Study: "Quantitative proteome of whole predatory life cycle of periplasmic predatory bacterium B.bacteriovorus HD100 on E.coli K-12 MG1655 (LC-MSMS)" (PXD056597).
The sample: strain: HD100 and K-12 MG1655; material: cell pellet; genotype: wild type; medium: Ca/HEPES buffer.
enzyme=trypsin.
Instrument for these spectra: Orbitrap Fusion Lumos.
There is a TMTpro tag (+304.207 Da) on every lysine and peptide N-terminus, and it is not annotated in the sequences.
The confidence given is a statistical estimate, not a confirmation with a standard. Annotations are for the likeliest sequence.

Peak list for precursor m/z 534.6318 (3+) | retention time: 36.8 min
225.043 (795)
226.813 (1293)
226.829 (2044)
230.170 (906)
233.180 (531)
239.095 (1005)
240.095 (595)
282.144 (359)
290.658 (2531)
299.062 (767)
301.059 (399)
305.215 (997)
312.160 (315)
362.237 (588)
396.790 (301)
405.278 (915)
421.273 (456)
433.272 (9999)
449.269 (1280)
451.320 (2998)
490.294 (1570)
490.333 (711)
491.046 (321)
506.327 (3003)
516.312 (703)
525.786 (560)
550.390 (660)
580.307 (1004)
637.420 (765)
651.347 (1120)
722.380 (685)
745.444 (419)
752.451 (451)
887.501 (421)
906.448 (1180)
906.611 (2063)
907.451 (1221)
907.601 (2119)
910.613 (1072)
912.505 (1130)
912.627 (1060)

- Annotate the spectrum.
  y1 +K: 451.320
y2 +V: 550.390
y3 +S: 637.420
y4 +D: 752.451
b1 +Q: 433.272
b2 +M[Oxidation]: 580.307
b3 +A: 651.347
b4 +A: 722.380
b2-CH4SO: 516.312
a1: 405.278
intact tag: 305.215

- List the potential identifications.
  * QM[Oxidation]AAQDSVK, 99%

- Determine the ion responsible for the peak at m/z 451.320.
  Assignment for m/z 451.320: y1, i.e. the last residue (K), charge 1+.

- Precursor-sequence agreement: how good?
  Calculated m/z: 534.6319; error: -0.3 ppm.

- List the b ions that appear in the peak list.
  b1, b2, b3 and b4.

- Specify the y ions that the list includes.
  y1, y2, y3 and y4.